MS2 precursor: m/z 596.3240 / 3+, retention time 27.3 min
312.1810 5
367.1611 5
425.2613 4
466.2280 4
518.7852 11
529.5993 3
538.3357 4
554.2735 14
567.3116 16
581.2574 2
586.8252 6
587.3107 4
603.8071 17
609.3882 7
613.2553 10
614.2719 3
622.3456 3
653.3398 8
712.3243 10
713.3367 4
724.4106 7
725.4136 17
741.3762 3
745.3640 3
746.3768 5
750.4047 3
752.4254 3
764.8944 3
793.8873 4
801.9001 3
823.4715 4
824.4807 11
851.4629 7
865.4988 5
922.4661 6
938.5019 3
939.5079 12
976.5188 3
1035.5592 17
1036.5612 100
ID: DRPEDVPLLAHHFLK (fairly high, 90%)
Modified residues: none
Precursor error: -1.4 ppm
Share of listed intensity explained: 14%
Peak identities:
  752.4254 y6
  865.4988 y7
  613.2553 b5
  712.3243 b6
  922.4661 b8
  1035.5592 b9

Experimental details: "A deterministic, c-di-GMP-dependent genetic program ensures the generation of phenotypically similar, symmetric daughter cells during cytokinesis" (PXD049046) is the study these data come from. The sample originates from Myxococcus xanthus. Peptides were produced with trypsin as the protease. Instrument: Orbitrap Exploris 480, HCD.